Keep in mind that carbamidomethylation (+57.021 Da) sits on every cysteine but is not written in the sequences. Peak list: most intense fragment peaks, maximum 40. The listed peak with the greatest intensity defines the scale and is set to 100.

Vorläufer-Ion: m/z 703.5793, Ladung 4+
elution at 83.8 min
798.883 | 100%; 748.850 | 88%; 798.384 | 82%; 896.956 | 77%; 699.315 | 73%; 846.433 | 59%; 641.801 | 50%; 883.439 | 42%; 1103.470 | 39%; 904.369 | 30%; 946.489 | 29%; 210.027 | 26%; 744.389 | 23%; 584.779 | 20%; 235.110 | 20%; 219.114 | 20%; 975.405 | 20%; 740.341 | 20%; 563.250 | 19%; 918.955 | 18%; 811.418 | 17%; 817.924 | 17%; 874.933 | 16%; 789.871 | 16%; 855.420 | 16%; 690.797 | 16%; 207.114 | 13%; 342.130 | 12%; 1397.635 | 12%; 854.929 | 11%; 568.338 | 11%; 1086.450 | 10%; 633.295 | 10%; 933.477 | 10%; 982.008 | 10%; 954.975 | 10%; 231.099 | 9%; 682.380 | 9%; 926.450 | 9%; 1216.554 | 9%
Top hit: YAVDNPDEAAGIVVDNGGQDENHQKR
Chance of being right: 0.99
PTMs: none | Monoisotopic mass: 2810.2856 Da | Share of listed intensity explained: 71% | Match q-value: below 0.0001
Explained peaks: 207.11 = a2; 235.11 = b2; 342.13 = internal PDE; 563.25 = b5; 568.34 = y4; 584.78 = y10^2; 641.80 = y11^2; 682.38 = y5; 690.80 = y12-NH3^2; 699.32 = y12^2; 740.34 = y13-NH3^2; 748.85 = y13^2; 789.87 = y14-NH3^2; 798.38 = y14^2; 798.88 = y14^2 13C; 811.42 = y6; 854.93 = y15^2; 874.93 = y16-NH3^2; 883.44 = y16^2; 904.37 = b8; 918.96 = y17^2; 926.45 = y7; 975.41 = b9; 1086.45 = b11-NH3; 1103.47 = b11; 1216.55 = b12; 1397.64 = y12

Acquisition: Enzyme used for proteolysis: trypsin. Run on Q Exactive.